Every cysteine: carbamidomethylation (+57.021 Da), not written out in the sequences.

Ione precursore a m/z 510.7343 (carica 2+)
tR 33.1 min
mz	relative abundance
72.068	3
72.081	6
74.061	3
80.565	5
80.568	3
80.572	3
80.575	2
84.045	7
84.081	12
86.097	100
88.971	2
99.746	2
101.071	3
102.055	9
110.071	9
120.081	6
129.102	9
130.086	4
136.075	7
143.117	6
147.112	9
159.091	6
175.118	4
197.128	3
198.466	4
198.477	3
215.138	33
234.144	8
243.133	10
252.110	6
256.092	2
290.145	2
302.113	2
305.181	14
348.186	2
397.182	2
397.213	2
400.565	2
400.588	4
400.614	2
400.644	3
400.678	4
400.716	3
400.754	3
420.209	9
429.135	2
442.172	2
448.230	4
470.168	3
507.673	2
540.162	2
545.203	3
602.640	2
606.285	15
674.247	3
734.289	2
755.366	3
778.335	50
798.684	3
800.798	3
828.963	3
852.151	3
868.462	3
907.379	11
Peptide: LEGDWDASK (prob. 0.99)
Modifications: none; Calculated monoisotopic mass: 1019.4560 Da; Precursor mass error: -1.9 ppm; Share of listed intensity explained: 67%; Cleavages seen: 7 of 8; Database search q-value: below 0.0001; Order taken from the database: G3-D4
Assignments:
y1+ 147.112
y2+ 234.144
y3+ 305.181
y4+ 420.209
y5+ 606.285
y7+ 778.335
y8+ 907.379
b2+ 243.133
y1-H2O+ 129.102
y1-NH3+ 130.086
a2+ 215.138
int DW 302.113
imm E-H2O 84.045
imm K-NH3 84.081
imm L/I 86.097
imm E 102.055
imm W 159.091

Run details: Organism(s): Schistosoma mansoni. Conditions of this sample: material: esophageal fragment of adult worm; time: adult, 45 days after mouse infection. Enzymatic digestion was performed using trypsin. Data were collected on Q Exactive HF.